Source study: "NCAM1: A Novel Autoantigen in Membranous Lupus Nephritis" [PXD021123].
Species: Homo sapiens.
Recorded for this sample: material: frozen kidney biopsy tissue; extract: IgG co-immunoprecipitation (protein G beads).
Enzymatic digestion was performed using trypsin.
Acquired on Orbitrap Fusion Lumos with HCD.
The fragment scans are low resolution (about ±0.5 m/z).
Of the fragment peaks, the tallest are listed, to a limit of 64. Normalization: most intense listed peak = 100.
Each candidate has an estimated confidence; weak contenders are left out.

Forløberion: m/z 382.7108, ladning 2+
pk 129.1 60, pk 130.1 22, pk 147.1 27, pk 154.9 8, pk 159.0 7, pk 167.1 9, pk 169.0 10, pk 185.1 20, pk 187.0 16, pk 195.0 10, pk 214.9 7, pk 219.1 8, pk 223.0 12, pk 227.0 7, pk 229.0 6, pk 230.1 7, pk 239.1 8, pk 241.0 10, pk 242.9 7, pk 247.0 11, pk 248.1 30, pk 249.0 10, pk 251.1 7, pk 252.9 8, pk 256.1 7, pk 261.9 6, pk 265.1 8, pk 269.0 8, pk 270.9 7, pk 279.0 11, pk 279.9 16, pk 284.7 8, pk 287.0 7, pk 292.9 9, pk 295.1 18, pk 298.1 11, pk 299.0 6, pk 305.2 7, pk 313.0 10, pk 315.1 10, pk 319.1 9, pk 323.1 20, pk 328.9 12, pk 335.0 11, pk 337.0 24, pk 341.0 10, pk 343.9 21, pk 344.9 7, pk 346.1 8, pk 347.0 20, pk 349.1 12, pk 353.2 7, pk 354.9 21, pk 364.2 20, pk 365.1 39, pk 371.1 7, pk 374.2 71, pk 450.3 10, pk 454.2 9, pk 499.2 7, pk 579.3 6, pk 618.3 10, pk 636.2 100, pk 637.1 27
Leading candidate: QSSTLTK
Probability: 0.35
Alternatives: QVTSTTK, 0.25
Observed mass: 763.407 Da
Explained peaks for the leading candidate: {"y1": 147.1, "y2": 248.1, "y6": 636.2, "y1-H2O": 129.1, "y2-H2O": 230.1, "b5-H2O": 499.2, "b6 or y6-H2O": 618.3, "y6 isotope": 637.1}